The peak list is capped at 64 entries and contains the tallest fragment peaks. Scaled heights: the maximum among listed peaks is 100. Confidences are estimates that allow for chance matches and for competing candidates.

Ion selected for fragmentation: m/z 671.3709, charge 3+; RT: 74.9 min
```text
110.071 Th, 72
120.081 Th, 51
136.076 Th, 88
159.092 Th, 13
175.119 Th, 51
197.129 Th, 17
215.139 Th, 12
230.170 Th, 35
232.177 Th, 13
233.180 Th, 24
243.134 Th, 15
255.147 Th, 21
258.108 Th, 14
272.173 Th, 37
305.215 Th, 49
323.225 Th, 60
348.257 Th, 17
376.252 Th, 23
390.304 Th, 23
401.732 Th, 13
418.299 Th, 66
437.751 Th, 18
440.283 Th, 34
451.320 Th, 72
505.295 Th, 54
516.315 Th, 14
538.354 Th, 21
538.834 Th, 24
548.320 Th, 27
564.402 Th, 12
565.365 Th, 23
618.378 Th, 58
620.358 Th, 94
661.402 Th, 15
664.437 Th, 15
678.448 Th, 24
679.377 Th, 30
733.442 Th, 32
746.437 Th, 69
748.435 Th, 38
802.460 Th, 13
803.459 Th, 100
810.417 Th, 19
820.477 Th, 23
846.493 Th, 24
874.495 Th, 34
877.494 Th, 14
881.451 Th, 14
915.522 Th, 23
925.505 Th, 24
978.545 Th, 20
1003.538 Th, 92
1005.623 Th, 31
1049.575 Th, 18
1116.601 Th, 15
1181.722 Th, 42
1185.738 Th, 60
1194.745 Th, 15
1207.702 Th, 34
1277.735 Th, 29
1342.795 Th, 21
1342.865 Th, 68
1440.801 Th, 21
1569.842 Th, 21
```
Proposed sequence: (+304.21)-LSDISSQTQSIYIPR - 0.99
Mods: a TMTpro tag on the N-terminus
Elemental formula: C82[13C]7H147N21[15N]2O29
Calculated monoisotopic mass: 2011.0911 Da
Mass error: -0.1 ppm
Share of listed intensity explained: 27%
Backbone bonds with an ion: 9 of 14
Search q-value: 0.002
Protein match: V-type proton ATPase catalytic subunit A (Atp6v1a, A0A1W2Q641)
Protein positions: 152-166
Taxon: Rattus norvegicus
Fragment assignments: y1 (175.12), y2 (272.17), y4 (548.32), y5 (661.40), y6 (748.44), b1 (418.30), b3 (620.36), b4 (733.44), b5 (820.48), y2-NH3 (255.15), b5-H2O (802.46), a1 (390.30), imm. Y (136.08), cleaved tag (305.22)

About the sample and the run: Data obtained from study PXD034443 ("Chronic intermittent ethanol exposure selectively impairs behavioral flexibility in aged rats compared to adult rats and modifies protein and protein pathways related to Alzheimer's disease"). Sample: Rattus norvegicus. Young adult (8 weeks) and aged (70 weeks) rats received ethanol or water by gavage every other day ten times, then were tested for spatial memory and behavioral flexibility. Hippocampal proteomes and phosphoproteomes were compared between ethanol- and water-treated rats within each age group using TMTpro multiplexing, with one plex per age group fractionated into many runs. Sample details: material: hippocampus; time: aged (70 weeks old at start); tmt mix: ethanol gavage and water gavage rats; fraction: 6. Digestion was done with trypsin. Spectra from Q Exactive HF.